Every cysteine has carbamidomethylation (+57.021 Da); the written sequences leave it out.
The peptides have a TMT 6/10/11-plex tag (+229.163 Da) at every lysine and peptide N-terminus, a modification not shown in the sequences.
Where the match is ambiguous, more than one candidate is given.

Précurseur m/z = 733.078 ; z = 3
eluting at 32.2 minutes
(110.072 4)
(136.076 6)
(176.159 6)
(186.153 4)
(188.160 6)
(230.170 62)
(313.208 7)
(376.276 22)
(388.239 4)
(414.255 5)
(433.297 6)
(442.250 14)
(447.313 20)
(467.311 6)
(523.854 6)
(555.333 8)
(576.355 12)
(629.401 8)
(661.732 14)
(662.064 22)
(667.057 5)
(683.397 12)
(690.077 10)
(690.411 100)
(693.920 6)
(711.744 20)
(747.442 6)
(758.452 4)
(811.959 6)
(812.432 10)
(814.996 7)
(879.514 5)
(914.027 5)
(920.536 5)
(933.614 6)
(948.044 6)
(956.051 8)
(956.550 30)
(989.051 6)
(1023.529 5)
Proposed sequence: M[+15.9949]ELQEM[+15.9949]QLKEAK 90%
Molecular formula: C86[13C]12H168N19[15N]3O29S2
Calculated monoisotopic mass: 2196.2103 Da
Matched intensity: 40%
Cleavages seen: 5 of 11
Protein: Tropomyosin beta chain (Tpm2, P58774)
Order not shown by the fragments: M1-Q7
Marked peaks: y1 (376.276), y2 (447.313), y3 (576.355), y4 (933.614), y4 2+ (467.311), y5 2+ (523.854), b2-CH4SO (442.250), b3-CH4SO (555.333), b4-CH4SO (683.397), b5-CH4SO (812.432), precursor-CH4SO 3+ (711.744), whole tag (230.170)

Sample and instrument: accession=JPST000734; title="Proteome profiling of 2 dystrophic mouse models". Organism of origin: Mus musculus. Conditions of this sample: strain: C57BL/6 background; material: tibialis anterior muscle; health: mixed: healthy and Duchenne muscular dystrophy models; multiplexed genotypes: wild type, mdx, mdx52 (3 mice each); fraction: IEF fraction 68. The proteins underwent trypsin digestion. Instrument and fragmentation method: Q Exactive, HCD.